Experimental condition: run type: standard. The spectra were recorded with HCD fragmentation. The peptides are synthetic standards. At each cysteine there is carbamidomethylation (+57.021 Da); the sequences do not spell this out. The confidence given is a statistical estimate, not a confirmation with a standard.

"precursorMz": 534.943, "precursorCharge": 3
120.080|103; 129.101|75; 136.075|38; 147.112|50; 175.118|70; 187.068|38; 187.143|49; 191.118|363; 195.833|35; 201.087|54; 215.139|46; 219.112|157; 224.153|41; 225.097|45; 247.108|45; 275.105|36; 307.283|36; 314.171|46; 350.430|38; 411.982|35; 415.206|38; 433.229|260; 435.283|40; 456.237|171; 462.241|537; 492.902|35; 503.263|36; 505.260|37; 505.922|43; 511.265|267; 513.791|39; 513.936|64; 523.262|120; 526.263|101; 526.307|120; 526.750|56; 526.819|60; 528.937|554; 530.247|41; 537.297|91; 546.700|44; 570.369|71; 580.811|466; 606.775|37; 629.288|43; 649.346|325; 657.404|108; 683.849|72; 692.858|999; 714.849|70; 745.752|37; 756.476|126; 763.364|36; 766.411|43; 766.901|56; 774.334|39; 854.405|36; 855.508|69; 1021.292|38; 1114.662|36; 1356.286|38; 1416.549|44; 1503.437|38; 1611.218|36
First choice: AFSHSSYLRIHER - 90%
Chemical formula: C71H107N23O20
Theoretical neutral mass: 1601.8063 Da
Bonds covered: 6 of 12
Stretches of unproven order: S6-E12
Ion assignments: 175.118 -> y1 | 537.297 -> y8(2+) | 580.811 -> y9(2+) | 649.346 -> y10(2+) | 433.229 -> y10(3+) | 692.858 -> y11(2+) | 462.241 -> y11(3+) | 511.265 -> y12(3+) | 219.112 -> b2 | 714.849 -> b12(2+) | 683.849 -> y11-H2O(2+) | 191.118 -> a2 | 528.937 -> precursor-H2O(3+) | 225.097 -> int(SH) | 120.080 -> immonium F | 136.075 -> immonium Y